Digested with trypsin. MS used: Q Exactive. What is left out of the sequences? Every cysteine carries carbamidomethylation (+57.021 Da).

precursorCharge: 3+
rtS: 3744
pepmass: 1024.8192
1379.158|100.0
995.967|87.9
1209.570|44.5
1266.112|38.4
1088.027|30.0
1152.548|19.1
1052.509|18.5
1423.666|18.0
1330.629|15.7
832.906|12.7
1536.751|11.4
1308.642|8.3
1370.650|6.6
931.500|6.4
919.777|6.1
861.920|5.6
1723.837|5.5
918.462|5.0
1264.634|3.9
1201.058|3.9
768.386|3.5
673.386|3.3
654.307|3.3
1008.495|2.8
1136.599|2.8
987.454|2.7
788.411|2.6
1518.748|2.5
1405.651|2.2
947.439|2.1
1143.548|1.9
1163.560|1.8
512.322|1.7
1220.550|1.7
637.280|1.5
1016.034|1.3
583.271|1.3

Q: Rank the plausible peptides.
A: WEPELNEAIPNDERDTTMPAAMATTLR (prob. 99%)

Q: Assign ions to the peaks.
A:
internal-PELNE: 583.271
internal-PELNEA: 654.307
y(14)^2: 768.386
y(15)^2: 832.906
y(25)^3: 919.777
y(9): 931.500
y(17)^2: 947.439
y(18)-NH3^2: 987.454
y(18)^2: 995.967
y(19)^2: 1052.509
y(20)^2: 1088.027
y(21)-H2O^2: 1143.548
y(21)^2: 1152.548
y(22)-NH3^2: 1201.058
y(22)^2: 1209.570
y(12): 1264.634
y(23)^2: 1266.112
y(24)^2: 1330.629
y(25)-NH3^2: 1370.650
y(25)^2: 1379.158
y(14)-NH3: 1518.748